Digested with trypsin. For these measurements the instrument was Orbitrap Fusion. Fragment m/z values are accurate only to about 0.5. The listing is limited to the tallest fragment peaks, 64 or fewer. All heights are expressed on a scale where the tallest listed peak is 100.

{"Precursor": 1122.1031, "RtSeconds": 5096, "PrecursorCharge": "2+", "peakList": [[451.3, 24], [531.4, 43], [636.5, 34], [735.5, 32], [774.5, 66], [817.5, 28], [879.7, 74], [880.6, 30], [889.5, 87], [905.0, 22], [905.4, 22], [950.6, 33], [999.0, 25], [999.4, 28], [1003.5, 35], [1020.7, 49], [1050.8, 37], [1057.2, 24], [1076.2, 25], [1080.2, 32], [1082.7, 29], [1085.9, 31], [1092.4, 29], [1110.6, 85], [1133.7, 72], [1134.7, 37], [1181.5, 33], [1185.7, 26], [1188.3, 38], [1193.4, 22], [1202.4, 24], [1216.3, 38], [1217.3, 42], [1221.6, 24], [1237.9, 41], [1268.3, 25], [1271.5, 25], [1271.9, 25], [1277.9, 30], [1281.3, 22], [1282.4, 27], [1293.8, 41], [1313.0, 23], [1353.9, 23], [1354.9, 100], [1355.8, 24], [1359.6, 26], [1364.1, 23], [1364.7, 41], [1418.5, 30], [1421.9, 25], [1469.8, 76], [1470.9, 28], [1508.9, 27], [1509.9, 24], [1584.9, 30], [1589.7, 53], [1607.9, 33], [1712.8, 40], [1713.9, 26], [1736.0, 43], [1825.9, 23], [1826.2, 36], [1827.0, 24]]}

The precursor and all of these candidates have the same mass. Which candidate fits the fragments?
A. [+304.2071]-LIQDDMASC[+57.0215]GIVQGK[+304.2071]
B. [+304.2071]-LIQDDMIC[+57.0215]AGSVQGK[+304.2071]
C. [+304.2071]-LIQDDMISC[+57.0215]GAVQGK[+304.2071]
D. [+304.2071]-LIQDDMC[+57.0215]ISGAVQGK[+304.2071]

B: [+304.2071]-LIQDDMIC[+57.0215]AGSVQGK[+304.2071].

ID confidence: 0.99
Peaks accounted for:
- y10, 1354.9
- b5, 889.5
- y8, 1110.6
- y11, 1469.8
- y6, 879.7
- b7, 1133.7
- b4, 774.5
- b6, 1020.7
- b2, 531.4
- b13, 1736.0
- b9, 1364.7
- b8, 1293.8
- y13, 1712.8
- b7 M+1, 1134.7
- b6-NH3, 1003.5
- y3, 636.5
- y7, 950.6
- b12, 1607.9
- y4, 735.5
- y6 M+1, 880.6
- y12, 1584.9
- y11 M+1, 1470.9
- b11, 1508.9
- y13 M+1, 1713.9
- b10, 1421.9
- y10 M+1, 1355.8
- b11 M+1, 1509.9
- y1, 451.3
- y14, 1825.9